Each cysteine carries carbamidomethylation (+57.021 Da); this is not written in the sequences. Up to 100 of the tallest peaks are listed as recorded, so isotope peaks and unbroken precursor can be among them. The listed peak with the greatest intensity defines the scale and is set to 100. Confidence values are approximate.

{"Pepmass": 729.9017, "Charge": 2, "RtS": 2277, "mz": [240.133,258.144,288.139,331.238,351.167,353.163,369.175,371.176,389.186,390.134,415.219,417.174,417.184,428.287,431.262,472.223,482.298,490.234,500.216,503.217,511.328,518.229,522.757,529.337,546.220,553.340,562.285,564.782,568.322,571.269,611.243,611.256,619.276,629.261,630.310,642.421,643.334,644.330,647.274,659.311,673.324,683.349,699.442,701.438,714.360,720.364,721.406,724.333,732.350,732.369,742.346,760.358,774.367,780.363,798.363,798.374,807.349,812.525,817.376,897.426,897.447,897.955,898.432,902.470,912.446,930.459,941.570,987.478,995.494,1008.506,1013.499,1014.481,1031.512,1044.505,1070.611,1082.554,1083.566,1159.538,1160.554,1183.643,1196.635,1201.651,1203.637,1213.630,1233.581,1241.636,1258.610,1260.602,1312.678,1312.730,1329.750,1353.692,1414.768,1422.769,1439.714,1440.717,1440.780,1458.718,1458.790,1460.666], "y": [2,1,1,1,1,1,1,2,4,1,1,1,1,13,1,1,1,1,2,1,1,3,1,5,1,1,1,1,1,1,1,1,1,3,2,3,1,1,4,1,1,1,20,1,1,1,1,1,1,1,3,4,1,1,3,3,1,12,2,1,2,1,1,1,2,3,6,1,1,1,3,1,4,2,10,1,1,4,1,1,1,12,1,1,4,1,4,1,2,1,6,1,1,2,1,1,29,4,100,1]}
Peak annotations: 331.238 is y3 +LAK | 428.287 is y4 +P | 529.337 is y5 +T | 642.421 is y6 +L | 699.442 is y7 +G | 812.525 is y8 +L | 941.570 is y9 +E | 1070.611 is y10 +E | 1201.651 is y11 +M | 1329.750 is y12 +K | 258.144 is b2 +EK | 389.186 is b3 +M | 518.229 is b4 +E | 647.274 is b5 +E | 760.358 is b6 +L | 817.376 is b7 +G | 930.459 is b8 +L | 1031.512 is b9 +T | 564.782 is b10(2+) +P | 1241.636 is b11 +L | 1312.678 is b12 +A | 511.328 is y5-H2O | 1183.643 is y11-H2O | 1312.730 is y12-NH3 | 240.133 is b2-H2O | 371.176 is b3-H2O | 500.216 is b4-H2O | 629.261 is b5-H2O | 742.346 is b6-H2O | 912.446 is b8-H2O | 1013.499 is b9-H2O | 1014.481 is b9-NH3 | 490.234 is a4 | 619.276 is a5 | 902.470 is a8 | 1458.790 is precursor | 390.134 is internal-MEE | 503.217 is internal-MEEL
Call: EKMEELGLTPLAK (confidence 99%)
Elemental formula: C64H111N15O21S | Share of listed intensity explained: 71% | Backbone bonds with an ion: 12 of 12 | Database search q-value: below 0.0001 | Stretches of unproven order: none

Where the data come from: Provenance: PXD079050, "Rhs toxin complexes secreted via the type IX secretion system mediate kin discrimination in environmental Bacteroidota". Sample organism: Chryseobacterium nematophagum. Conditions of this sample: material: culture supernatant (secreted proteins); time: overnight culture; extract: TCA precipitation. The sample was digested using trypsin. The peptides were measured on timsTOF HT.